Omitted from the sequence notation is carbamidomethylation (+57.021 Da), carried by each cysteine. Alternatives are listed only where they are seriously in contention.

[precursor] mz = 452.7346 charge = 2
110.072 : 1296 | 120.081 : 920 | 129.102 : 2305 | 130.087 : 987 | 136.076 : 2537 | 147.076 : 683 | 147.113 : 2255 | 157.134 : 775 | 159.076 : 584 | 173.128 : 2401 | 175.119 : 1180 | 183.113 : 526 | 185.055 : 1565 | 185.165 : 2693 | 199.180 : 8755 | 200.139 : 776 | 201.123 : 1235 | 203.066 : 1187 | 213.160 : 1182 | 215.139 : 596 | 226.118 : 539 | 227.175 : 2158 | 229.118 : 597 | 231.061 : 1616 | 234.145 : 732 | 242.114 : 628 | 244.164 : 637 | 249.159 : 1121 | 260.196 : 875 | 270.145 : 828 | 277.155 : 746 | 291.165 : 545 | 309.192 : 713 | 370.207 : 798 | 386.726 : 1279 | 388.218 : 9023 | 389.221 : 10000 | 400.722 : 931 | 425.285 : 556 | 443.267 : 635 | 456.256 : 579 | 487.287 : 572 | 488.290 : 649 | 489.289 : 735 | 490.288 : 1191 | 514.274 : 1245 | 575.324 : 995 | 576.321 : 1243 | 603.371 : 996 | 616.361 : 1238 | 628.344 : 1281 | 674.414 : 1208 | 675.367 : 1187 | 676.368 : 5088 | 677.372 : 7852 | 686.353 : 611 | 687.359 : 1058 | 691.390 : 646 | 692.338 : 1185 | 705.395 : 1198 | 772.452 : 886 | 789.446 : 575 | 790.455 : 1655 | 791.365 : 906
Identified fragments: 129.102 y1-H2O | 130.087 y1-NH3 | 147.113 y1 | 203.066 a2 | 231.061 b2 | 260.196 y2 | 490.288 y4 | 603.371 y5 | 674.414 y6 | 789.446 y7
Peptide: DDAIETIK
Conf.: high, 90%
Chemical formula: C38H65N9O16
Theoretical neutral mass: 903.4549 Da
Precursor mass error: -0.3 ppm
Matched intensity: 13%
Backbone bonds with an ion: 6 of 7
Protein: Ion-transporting P-type ATPase (SPF1, Q59Q34)
Residues whose order the peaks leave open: E5-T6

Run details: The sample was digested using trypsin. MS2 fragmentation method: HCD.